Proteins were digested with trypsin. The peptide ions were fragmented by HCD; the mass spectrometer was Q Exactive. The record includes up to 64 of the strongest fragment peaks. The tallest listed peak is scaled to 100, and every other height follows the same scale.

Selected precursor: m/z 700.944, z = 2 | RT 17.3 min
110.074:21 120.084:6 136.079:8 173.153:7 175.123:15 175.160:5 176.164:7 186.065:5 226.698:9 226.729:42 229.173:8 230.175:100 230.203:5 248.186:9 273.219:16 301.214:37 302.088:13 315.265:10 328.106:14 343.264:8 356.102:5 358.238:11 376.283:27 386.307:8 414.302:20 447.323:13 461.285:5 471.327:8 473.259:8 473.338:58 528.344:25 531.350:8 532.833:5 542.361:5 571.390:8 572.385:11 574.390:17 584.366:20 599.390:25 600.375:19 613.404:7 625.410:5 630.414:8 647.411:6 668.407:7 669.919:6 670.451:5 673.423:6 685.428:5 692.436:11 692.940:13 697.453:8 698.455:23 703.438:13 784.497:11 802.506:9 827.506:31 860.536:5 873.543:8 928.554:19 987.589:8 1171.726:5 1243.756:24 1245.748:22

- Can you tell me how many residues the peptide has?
  It has 9 residues.

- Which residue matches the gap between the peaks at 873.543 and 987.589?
  Spacing 114.046 -> asparagine (N), residue mass 114.043.

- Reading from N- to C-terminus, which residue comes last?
  Lysine [K].

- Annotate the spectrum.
  * 376.283 = y1 +K(+229.16)
* 473.338 = y2 +P
* 574.390 = y3 +T
* 703.438 = y4 +E
* 802.506 = y5 +V
* 873.543 = y6 +A
* 987.589 = y7 +N
* 301.214 = b1 +(+229.16)-A
* 414.302 = b2 +L
* 528.344 = b3 +N
* 599.390 = b4 +A
* 698.455 = b5 +V
* 827.506 = b6 +E
* 928.554 = b7 +T
* 685.428 = y4-H2O
* 784.497 = y5-H2O
* 273.219 = a1
* 386.307 = a2
* 571.390 = a4
* 670.451 = a5
* 692.436 = precursor-NH3^2
* 230.175 = intact tag
* 692.940 = precursor-NH3^2 iso1

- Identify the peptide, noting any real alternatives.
  (+229.16)-ALNAVETPK(+229.16) [99%]

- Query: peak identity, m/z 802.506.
  The ion y5 gives the peak at m/z 802.506; it corresponds to the last 5 residues (VETPK), charge 1+.

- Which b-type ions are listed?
  b1, b2, b3, b4, b5, b6 and b7.

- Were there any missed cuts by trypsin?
  Count: 0.